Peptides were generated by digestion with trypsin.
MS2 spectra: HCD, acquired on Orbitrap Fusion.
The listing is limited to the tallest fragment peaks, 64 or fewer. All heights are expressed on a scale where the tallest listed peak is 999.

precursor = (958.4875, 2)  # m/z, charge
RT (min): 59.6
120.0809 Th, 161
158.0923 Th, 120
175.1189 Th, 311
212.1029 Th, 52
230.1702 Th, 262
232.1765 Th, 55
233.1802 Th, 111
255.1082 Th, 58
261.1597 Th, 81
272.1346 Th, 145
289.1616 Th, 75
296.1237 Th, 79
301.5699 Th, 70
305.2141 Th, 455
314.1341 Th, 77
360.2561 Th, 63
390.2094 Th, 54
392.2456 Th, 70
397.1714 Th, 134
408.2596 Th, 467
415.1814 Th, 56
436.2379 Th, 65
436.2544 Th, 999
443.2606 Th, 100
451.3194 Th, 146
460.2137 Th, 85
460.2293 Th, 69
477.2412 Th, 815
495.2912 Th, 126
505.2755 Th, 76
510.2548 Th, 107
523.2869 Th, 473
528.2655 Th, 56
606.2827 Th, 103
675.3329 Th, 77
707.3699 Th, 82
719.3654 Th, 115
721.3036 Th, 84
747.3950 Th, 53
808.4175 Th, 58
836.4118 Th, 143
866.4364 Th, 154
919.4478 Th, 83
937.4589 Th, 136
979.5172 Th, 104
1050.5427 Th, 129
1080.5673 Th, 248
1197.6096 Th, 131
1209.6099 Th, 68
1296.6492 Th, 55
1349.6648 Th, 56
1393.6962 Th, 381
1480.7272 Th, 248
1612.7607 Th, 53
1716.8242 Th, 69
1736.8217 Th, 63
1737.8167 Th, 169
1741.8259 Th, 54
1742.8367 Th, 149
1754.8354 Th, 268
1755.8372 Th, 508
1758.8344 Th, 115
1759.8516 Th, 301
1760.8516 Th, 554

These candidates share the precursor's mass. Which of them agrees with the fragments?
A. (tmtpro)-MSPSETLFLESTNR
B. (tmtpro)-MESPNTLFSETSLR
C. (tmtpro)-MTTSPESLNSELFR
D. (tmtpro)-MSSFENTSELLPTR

Best fit: A

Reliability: very high, 99%
Fragment ions: 120.0809 [imm(F)] | 158.0923 [y1-17] | 175.1189 [y1] | 261.1597 [int LF] | 272.1346 [y2-17] | 289.1616 [y2] | 296.1237 [int PSE-18] | 305.2141 [tag ion] | 314.1341 [int PSE] | 390.2094 [y3] | 408.2596 [a1] | 415.1814 [int PSET] | 436.2544 [b1] | 460.2137 [y4-17] | 477.2412 [y4] | 495.2912 [a2] | 505.2755 [b2-18] | 523.2869 [b2] | 528.2655 [int PSETL] | 606.2827 [y5] | 675.3329 [int PSETLF] | 707.3699 [b4] | 719.3654 [y6] | 808.4175 [a5] | 836.4118 [b5] | 866.4364 [y7] | 919.4478 [b6-18] | 937.4589 [b6] | 979.5172 [y8] | 1050.5427 [b7] | 1080.5673 [y9] | 1197.6096 [b8] | 1209.6099 [y10] | 1296.6492 [y11] | 1393.6962 [y12] | 1480.7272 [y13]